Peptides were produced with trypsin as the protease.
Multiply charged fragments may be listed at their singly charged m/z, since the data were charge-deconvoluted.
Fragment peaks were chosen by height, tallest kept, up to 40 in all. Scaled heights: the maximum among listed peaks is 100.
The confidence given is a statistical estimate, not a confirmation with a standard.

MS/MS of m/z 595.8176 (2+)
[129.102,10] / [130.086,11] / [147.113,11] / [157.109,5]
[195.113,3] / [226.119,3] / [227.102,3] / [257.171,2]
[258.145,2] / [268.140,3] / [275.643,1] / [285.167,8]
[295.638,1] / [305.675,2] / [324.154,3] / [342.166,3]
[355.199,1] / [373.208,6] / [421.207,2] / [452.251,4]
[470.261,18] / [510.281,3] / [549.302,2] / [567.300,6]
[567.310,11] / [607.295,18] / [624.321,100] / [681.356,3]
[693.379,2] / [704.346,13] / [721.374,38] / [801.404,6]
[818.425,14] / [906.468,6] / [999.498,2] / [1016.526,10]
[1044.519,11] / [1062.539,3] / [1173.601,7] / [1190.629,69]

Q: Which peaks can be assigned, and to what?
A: {"129.102": "y1-H2O", "130.086": "y1-NH3", "147.113": "y1", "195.113": "internal-PP", "226.119": "internal-QP", "227.102": "internal-PE", "257.171": "a2", "258.145": "y2-H2O", "268.140": "b2-NH3", "275.643": "b5-NH3++", "285.167": "b2", "324.154": "internal-PPE", "355.199": "y3-H2O", "373.208": "y3", "421.207": "internal-PPPE", "452.251": "y4-H2O", "470.261": "y4", "510.281": "b4", "549.302": "y5-H2O", "567.300": "b5", "567.310": "y5", "607.295": "b6-NH3", "624.321": "b6", "681.356": "y7", "693.379": "a7", "704.346": "b7-NH3", "721.374": "b7", "801.404": "b8-NH3", "818.425": "b8", "906.468": "y9", "1016.526": "a10", "1044.519": "b10", "1190.629": "parent"}

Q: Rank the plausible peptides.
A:
#1 RQPQGGPPPEK (99%)

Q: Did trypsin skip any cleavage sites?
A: 1: after R1.

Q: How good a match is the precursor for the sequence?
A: The error is +0.2 ppm, given a calculated m/z of 595.8175.

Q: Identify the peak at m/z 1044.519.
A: m/z 1044.519 is identified as b10, representing the first 10 residues (RQPQGGPPPE), charge 1+.